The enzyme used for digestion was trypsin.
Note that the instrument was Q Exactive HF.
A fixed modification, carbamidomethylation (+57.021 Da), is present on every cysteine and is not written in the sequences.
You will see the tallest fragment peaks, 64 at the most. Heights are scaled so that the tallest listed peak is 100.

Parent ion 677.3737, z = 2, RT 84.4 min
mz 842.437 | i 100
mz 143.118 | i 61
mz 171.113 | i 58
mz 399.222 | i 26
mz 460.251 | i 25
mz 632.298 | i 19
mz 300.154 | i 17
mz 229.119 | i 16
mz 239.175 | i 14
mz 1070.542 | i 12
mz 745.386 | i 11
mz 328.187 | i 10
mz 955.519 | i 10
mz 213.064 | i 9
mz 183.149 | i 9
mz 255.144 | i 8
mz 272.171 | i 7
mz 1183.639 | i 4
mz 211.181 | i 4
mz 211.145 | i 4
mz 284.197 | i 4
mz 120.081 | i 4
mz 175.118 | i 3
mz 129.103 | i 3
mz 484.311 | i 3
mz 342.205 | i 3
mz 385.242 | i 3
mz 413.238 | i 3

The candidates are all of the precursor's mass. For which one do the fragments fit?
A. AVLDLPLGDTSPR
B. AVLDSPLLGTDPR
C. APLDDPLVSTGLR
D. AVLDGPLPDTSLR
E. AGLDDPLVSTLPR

The answer is AVLDLPLGDTSPR, option A. How many b and y ions does each candidate match? 12 for A, 8 for B, 1 for C, 7 for D and 2 for E.

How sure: very high
Annotation: 143.118 = a2; 171.113 = b2; 175.118 = y1; 183.149 = internal LP-28; 211.145 = internal LP; 229.119 = internal LD; 255.144 = y2-17; 272.171 = y2; 284.197 = b3; 328.187 = internal VLD; 342.205 = internal LDL; 399.222 = b4; 460.251 = y4; 632.298 = y6; 745.386 = y7; 842.437 = y8; 955.519 = y9; 1070.542 = y10; 1183.639 = y11